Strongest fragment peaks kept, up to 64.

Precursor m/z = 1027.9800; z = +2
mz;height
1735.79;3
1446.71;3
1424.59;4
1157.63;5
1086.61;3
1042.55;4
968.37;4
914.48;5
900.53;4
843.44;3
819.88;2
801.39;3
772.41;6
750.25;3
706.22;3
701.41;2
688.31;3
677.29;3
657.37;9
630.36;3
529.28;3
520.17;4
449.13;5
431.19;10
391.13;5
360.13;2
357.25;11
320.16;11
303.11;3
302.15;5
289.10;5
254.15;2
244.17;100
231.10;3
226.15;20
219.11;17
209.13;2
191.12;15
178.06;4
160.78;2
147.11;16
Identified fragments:
147.11 → y1 +K
244.17 → y2 +P
357.25 → y3 +L
630.36 → y5 +C(+57.02)L
701.41 → y6 +A
900.53 → y8 +KA
1086.61 → y10 +AD
1157.63 → y11 +A
219.11 → b2 +AF
320.16 → b3 +T
677.29 → b12^2
1424.59 → b13 +A
226.15 → y2-H2O
302.15 → b3-H2O
431.19 → b4-H2O
191.12 → a2
231.10 → TE internal
289.10 → C(+57.02)Q internal
303.11 → AAC(+57.02) internal
360.13 → C(+57.02)QA internal
391.13 → TEC(+57.02) internal
449.13 → C(+57.02)C(+57.02)Q internal
520.17 → C(+57.02)C(+57.02)QA internal
Putative IDs:
* AFTEC(+57.02)C(+57.02)QAADKAAC(+57.02)LLPK with an M+1 precursor | 90%
Calculated mass: 2052.9431 Da
Bond coverage: 10 of 17
Protein: Albumin (ALB, P02768)
Species: Homo sapiens
Order taken from the database: A1-F2, E4-Q7, A9-D10, K11-A12, C14-L15

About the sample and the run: In terms of species, the sample is from Homo sapiens. Experimental condition: material: lung tissue; clinical group: lung squamous cell carcinoma tumor; method: label-free LC-MS/MS, Q Exactive, basic reversed-phase fractionation; fraction: bRPLC fraction 09. Fragmentation type: HCD.